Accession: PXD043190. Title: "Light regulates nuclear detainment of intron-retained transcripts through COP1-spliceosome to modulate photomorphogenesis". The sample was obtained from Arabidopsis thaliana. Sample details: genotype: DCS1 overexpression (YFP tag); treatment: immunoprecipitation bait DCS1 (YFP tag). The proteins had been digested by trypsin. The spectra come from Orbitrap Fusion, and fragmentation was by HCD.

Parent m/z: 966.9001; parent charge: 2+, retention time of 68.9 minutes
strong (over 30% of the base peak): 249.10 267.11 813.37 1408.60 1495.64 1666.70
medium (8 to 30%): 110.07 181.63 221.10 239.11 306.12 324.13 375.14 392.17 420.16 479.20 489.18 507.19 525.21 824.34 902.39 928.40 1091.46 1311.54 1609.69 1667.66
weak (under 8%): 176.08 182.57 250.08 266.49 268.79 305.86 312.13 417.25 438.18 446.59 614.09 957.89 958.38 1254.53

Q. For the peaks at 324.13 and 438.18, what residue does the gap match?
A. The separation is 114.05, consistent with asparagine (N) at residue mass 114.04.

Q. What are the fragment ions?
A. [(813.37, "y6"), (928.40, "y7"), (1091.46, "y8"), (1254.53, "y9"), (1311.54, "y10"), (1408.60, "y11"), (1495.64, "y12"), (1609.69, "y13"), (1666.70, "y14"), (902.39, "y15 2+"), (267.11, "b2"), (324.13, "b3"), (438.18, "b4"), (525.21, "b5"), (249.10, "b2-H2O"), (306.12, "b3-H2O"), (420.16, "b4-H2O"), (507.19, "b5-H2O"), (824.34, "b8-H2O"), (239.11, "a2"), (957.89, "precursor-H2O 2+"), (958.38, "precursor-NH3 2+"), (110.07, "immonium H")]

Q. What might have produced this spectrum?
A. EHGNSPGYYDGRYWTM
Posterior probability: 99%
Close rivals: none in contention